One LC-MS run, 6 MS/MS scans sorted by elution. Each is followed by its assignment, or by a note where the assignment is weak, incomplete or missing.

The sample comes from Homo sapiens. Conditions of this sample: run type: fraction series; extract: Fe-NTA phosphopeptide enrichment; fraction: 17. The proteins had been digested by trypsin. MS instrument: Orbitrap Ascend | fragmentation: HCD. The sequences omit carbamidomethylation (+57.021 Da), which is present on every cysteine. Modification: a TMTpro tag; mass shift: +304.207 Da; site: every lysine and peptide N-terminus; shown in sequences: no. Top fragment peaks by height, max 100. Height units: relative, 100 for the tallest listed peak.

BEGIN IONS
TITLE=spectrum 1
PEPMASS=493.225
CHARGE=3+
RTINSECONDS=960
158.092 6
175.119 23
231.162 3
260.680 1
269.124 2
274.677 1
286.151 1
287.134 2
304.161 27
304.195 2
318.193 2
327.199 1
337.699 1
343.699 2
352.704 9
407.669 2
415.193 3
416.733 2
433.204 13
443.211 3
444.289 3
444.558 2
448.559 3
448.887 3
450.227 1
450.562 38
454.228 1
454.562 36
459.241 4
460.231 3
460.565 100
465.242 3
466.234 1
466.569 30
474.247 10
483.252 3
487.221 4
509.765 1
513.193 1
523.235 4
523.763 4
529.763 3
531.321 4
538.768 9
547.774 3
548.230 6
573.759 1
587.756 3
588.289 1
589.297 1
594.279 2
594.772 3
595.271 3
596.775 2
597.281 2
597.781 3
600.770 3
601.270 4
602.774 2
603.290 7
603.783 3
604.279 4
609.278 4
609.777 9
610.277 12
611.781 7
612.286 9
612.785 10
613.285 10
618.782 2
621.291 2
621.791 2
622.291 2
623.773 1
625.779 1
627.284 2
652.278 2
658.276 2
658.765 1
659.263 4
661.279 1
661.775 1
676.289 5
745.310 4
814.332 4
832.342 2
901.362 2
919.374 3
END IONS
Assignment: RSSS(ph)QDEER (highly likely, 95%)
Annotation:
y(1)-NH3	158.092
y(1)	175.119
b(1)^2	231.162
b(2)^2	274.677
y(2)-H2O	286.151
y(2)-NH3	287.134
y(2)	304.161
b(3)^2	318.193
b(4)-H3PO4^2	352.704
y(3)-H2O	415.193
b(5)-H3PO4^2	416.733
y(3)	433.204
parent-H3PO4^3	460.565
b(6)-H3PO4^2	474.247
parent-H2O^3	487.221
b(6)^2	523.235
b(2)-NH3	531.321
b(7)-H3PO4^2	538.768
y(4)	548.230
b(7)^2	587.756
b(8)-H3PO4^2	603.290
b(8)^2	652.278
y(5)-H2O	658.276
y(5)-NH3	659.263
y(5)	676.289
y(6)-H3PO4	745.310
y(7)-H3PO4	832.342
y(8)-H3PO4	919.374

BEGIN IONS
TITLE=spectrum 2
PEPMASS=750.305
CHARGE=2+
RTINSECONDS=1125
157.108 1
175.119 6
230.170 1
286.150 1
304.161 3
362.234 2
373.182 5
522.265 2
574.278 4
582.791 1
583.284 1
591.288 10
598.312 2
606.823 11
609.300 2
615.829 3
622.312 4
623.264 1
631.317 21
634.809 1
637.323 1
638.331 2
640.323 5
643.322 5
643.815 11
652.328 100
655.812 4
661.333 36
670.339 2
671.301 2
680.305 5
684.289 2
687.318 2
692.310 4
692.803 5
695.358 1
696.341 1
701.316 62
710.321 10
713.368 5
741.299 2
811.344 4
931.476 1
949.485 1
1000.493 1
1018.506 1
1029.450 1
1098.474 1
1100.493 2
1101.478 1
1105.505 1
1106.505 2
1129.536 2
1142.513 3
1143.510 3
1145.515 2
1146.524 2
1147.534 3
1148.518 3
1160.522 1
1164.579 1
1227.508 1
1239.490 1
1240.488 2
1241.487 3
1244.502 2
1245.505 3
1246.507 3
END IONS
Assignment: GCS(ph)PSRS(ph)ER (almost certain, 98%)
Annotation:
y(1)-H2O	157.108
y(1)	175.119
y(2)-H2O	286.150
y(2)	304.161
b(1)	362.234
y(3)-H3PO4	373.182
b(2)	522.265
b(3)-H3PO4	591.288
parent-H3PO4^2	701.316
y(6)-H3PO4	713.368
parent-H2O^2	741.299
y(6)	811.344
b(6)-H3PO4	931.476
b(6)	1029.450
b(7)-H3PO4	1098.474
b(8)-H3PO4	1227.508

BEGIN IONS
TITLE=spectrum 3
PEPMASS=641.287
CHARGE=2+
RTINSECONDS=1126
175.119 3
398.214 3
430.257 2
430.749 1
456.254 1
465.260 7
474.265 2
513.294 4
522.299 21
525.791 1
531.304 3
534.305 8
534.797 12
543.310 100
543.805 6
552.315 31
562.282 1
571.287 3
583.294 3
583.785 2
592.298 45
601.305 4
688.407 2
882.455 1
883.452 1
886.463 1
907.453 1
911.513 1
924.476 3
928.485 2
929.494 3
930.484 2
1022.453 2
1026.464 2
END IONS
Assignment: S(ph)ASRPGS(ph)R (about even, 55%); or SAS(ph)RPGS(ph)R (less likely, 30%)
Annotation (top candidate):
y(1)	175.119
y(4)-H3PO4	398.214
parent-H3PO4^2	592.298
b(4)-H3PO4	688.407
b(5)	883.452

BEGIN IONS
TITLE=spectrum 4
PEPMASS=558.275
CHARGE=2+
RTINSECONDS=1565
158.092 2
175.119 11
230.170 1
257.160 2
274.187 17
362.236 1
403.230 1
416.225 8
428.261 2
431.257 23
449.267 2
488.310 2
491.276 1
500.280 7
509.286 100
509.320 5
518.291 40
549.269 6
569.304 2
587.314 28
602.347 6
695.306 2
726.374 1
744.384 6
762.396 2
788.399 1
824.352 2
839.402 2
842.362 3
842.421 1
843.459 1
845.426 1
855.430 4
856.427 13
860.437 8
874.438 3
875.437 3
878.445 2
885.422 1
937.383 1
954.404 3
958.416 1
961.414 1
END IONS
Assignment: GS(ph)PSEVR (almost certain, 99%)
Annotation:
y(1)-NH3	158.092
y(1)	175.119
y(2)-NH3	257.160
y(2)	274.187
b(1)	362.236
y(3)	403.230
b(2)-H3PO4	431.257
parent-H3PO4^2	509.286
parent-H2O^2	549.269
y(5)-H2O	569.304
y(5)	587.314
b(4)-H2O	695.306
b(5)-H3PO4	744.384
b(5)-H2O	824.352
b(5)	842.362
b(6)-H3PO4	843.459

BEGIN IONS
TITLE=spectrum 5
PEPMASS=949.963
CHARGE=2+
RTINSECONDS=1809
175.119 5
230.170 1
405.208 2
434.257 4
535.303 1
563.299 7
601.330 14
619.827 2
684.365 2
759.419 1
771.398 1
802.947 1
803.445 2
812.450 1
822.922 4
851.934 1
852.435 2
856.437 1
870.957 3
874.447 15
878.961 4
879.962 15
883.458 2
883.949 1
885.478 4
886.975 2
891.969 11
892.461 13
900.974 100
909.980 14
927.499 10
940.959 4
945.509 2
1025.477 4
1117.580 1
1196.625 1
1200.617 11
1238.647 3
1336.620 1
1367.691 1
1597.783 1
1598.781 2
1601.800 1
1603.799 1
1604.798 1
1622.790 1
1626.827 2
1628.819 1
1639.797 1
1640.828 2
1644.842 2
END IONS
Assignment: EEPVDSRT(ph)PVTER (almost certain, 99%)
Annotation:
y(1)	175.119
y(3)	405.208
b(1)	434.257
a(2)	535.303
b(2)	563.299
y(5)	601.330
y(11)-H3PO4^2	619.827
y(6)-H3PO4	684.365
b(4)	759.419
b(5)-H2O	856.437
b(5)	874.447
parent-H3PO4^2	900.974
y(8)-H3PO4	927.499
parent-H2O^2	940.959
y(8)	1025.477
b(7)	1117.580
b(8)-H3PO4	1200.617
y(11)-H3PO4	1238.647
y(11)	1336.620
y(12)-H3PO4	1367.691
b(12)-H3PO4	1626.827

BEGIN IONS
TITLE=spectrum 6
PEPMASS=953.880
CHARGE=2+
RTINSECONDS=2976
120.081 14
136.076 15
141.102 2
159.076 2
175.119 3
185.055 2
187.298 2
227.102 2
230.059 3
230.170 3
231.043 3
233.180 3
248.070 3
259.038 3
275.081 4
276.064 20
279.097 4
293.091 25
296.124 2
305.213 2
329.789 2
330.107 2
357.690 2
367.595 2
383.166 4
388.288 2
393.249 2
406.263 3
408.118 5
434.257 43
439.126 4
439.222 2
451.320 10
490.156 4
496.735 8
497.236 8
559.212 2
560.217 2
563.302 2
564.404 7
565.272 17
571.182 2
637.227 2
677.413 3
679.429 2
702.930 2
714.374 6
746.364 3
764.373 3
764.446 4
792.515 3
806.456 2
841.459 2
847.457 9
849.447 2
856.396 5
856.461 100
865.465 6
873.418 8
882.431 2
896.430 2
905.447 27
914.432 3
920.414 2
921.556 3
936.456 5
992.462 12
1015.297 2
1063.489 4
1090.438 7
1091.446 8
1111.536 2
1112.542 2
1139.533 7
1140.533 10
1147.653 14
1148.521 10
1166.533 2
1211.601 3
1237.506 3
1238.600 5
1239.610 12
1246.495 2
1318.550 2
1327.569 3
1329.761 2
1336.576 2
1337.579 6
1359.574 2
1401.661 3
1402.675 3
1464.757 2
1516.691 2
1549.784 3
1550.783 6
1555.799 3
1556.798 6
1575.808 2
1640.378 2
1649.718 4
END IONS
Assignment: EPS(ph)NYDFVYDCN (almost certain, 99%)
Annotation:
immonium F	120.081
immonium Y	136.076
y(2)-H2O	275.081
y(2)-NH3	276.064
y(2)	293.091
tag ion	305.213
a(1)	406.263
y(3)	408.118
b(1)	434.257
internal YDC	439.126
y(4)	571.182
b(4)-H3PO4	714.374
b(6)-H3PO4	992.462
b(6)	1090.438
b(6) M+1	1091.446
b(7)-H3PO4	1139.533
b(7)-H3PO4 M+1	1140.533
b(7)	1237.506
b(8)-H3PO4	1238.600
b(8)	1336.576
b(9)-H3PO4	1401.661
b(9)-H3PO4 M+1	1402.675
b(10)-H3PO4	1516.691